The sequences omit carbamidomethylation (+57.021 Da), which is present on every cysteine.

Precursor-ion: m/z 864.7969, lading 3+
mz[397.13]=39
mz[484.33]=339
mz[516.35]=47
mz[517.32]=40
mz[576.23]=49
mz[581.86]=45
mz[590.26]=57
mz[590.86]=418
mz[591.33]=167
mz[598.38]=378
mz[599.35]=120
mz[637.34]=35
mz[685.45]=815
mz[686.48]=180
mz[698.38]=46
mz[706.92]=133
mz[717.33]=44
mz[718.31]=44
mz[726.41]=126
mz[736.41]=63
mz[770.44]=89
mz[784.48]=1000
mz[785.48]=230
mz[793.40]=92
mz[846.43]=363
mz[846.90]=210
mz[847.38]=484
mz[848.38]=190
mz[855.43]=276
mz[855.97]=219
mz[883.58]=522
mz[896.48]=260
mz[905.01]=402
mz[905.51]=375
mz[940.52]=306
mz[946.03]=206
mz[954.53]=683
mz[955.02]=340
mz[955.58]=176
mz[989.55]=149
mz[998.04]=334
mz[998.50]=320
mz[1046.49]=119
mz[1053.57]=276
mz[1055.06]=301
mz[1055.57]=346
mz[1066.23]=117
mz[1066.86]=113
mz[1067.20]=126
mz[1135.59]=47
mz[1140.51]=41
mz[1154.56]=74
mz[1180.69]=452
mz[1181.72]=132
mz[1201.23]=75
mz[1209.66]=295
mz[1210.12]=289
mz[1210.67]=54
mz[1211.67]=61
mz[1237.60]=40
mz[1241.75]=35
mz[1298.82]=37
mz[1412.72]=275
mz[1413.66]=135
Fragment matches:
- 484.33: y4
- 685.45: y6 +SN
- 784.48: y7 +V
- 883.58: y8 +V
- 1180.69: y11 +PEA
- 590.86: y11 2+
- 1066.86: y21 2+
- 1053.57: b10
- 1154.56: b11 +T
- 1241.75: b12 +S
- 1298.82: b13 +G
- 1412.72: b14 +N
- 706.92: b14 2+
- 855.43: b17 2+ +PEA
- 905.01: b18 2+ +V
- 1055.06: b21 2+ +VSN
- 1209.66: b24 2+ +PLV
- 846.43: b17-H2O 2+
- 598.38: y5 or b5
- 770.44: b7 or y15 2+
- 940.52: b9 or y19 2+
- 954.53: y9 or b19 2+
- 998.04: y20 2+ or b20 2+
- 1046.49: b21-NH3 2+ or b21-H2O 2+
- 686.48: y6 M+1
- 785.48: y7 M+1
- 1181.72: y11 M+1
- 1413.66: b14 M+1
Candidates:
- AYILHDGAVLTSGNPEAVVSNPLVR 99%
Formula: C115H186N32O36 | Precursor mass error: -0.7 ppm

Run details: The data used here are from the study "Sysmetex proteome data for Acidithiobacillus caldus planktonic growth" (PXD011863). Sampled organism(s): Acidithiobacillus caldus. Sample details: material: planktonic cells. The proteins were cleaved with trypsin. The data come from LTQ Orbitrap Elite. MS2 resolution: low (0.5 m/z tolerance).